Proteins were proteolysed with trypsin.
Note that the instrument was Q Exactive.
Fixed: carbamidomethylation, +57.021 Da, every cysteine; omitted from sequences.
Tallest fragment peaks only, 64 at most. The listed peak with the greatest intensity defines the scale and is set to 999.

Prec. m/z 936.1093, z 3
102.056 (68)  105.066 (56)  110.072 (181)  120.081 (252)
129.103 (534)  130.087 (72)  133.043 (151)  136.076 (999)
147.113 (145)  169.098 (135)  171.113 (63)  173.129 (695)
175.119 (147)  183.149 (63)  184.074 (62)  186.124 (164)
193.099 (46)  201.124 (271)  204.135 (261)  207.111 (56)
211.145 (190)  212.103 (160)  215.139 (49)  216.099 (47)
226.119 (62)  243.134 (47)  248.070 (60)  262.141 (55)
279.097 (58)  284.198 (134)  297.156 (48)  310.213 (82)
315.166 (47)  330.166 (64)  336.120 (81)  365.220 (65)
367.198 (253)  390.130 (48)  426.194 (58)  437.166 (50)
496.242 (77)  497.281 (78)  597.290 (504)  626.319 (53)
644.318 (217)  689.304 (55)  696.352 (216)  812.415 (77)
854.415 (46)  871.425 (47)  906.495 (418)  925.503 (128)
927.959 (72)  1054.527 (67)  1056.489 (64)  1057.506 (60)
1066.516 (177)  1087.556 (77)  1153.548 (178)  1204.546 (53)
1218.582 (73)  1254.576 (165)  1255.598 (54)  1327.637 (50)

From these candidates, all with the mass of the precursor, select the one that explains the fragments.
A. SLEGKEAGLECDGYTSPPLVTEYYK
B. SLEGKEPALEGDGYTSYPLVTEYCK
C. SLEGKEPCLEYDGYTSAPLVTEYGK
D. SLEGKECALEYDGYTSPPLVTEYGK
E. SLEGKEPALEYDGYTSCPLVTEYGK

Answer: E
A count of matched b and y ions gives 4 for A, 7 for B, 10 for C, 10 for D and 15 for E.

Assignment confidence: 99%
Ions assigned:
* 102.056 = immonium E
* 129.103 = y1-H2O
* 130.087 = y1-NH3
* 133.043 = immonium C(cam)
* 136.076 = immonium Y
* 147.113 = y1
* 169.098 = int PA
* 173.129 = a2
* 183.149 = int PL-CO
* 186.124 = y2-H2O
* 201.124 = b2
* 204.135 = y2
* 211.145 = int PL
* 215.139 = int LE-CO
* 243.134 = int LE
* 248.070 = int SC
* 279.097 = int YD
* 297.156 = int EGK-H2O
* 310.213 = int PLV
* 315.166 = int EGK
* 330.166 = b3
* 336.120 = int YDG
* 367.198 = y3
* 437.166 = int DGYT
* 496.242 = y4
* 497.281 = b5-H2O
* 597.290 = y5
* 626.319 = b6-H2O
* 644.318 = b6
* 696.352 = y6
* 812.415 = b8
* 906.495 = y8
* 925.503 = b9
* 1054.527 = b10
* 1066.516 = y9
* 1153.548 = y10